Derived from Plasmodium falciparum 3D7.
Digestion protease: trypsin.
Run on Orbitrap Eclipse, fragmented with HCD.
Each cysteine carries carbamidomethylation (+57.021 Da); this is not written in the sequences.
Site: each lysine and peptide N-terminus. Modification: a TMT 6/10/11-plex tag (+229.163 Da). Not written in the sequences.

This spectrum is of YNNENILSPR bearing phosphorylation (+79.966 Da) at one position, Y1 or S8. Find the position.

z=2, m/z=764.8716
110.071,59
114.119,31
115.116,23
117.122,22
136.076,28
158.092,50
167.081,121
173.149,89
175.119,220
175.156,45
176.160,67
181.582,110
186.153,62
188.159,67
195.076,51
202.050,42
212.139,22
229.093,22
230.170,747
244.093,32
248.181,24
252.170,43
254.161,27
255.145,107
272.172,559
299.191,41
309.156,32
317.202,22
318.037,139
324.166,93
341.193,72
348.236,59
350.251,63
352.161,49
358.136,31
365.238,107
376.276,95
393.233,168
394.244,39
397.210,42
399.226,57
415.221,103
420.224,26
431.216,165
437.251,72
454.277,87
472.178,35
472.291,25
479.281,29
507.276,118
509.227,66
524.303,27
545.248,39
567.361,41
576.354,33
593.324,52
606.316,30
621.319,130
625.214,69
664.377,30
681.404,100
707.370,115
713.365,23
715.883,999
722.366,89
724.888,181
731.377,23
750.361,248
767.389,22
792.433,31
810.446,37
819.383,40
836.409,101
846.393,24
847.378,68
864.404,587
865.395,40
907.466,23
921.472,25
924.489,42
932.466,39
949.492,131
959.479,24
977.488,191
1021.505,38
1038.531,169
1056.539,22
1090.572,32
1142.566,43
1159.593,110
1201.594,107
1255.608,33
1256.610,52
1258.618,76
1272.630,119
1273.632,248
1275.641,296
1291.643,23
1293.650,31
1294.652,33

Site: S8. Peptide: YNNENILS(+79.97)PR. The ions b4+ at 750.361, b5+ at 864.404 and b6+ at 977.488 fit S8 and not Y1.

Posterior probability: 99%
Identified fragments: 136.076 is immonium Y, 158.092 is y1-NH3+, 175.119 is y1+, 229.093 is internal NN, 230.170 is whole tag, 244.093 is internal NE, 254.161 is y2-H2O+, 255.145 is y2-NH3+, 272.172 is y2+, 324.166 is y5-H2O++, 341.193 is y3-H3PO4+, 358.136 is internal NNE, 365.238 is a1+, 393.233 is b1+, 454.277 is y4-H3PO4+, 472.178 is internal NNEN, 479.281 is a2+, 507.276 is b2+, 567.361 is y5-H3PO4+, 593.324 is a3+, 621.319 is b3+, 681.404 is y6-H3PO4+, 715.883 is precursor-H3PO4++, 722.366 is a4+, 750.361 is b4+, 810.446 is y7-H3PO4+, 836.409 is a5+, 846.393 is b5-H2O+, 847.378 is b5-NH3+, 864.404 is b5+, 924.489 is y8-H3PO4+, 949.492 is a6+, 959.479 is b6-H2O+, 977.488 is b6+, 1038.531 is y9-H3PO4+, 1090.572 is b7+, 1159.593 is b8-H3PO4+